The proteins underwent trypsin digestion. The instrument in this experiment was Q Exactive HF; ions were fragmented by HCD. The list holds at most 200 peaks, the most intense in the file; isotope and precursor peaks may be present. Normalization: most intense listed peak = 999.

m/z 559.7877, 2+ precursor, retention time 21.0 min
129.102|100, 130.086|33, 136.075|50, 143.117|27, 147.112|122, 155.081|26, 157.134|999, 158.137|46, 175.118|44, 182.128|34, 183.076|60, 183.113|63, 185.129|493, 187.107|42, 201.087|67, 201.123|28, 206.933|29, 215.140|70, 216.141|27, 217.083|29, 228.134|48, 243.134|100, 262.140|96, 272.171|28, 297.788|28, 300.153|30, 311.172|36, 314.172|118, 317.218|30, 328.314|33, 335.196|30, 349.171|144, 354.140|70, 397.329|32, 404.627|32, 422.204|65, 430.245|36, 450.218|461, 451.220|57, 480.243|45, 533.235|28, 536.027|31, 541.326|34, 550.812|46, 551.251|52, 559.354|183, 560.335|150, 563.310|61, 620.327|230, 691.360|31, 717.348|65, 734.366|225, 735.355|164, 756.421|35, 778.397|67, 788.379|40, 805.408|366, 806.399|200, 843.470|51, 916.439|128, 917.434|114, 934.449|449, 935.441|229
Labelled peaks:
129.10	y(1)-H2O
130.09	y(1)-NH3
147.11	y(1)
157.13	a(2)
158.14	a(2) 13C
183.08	int(EA-H2O)
185.13	b(2)
201.09	int(EA)
215.14	int(IT)
216.14	int(IT) 13C
243.13	int(LE)
262.14	y(2)
314.17	b(3)
349.17	y(3)
450.22	y(4)
451.22	y(4) 13C
563.31	y(5)
620.33	y(6)
717.35	y(7)-NH3
734.37	y(7)
788.38	y(8)-NH3
805.41	y(8)
916.44	y(9)-H2O
934.45	y(9)
Best match: ALEANGITSDK [almost certain, 99%]
Elemental formula: C46H79N13O19; Calculated monoisotopic mass: 1117.5615 Da; Mass error: -0.6 ppm; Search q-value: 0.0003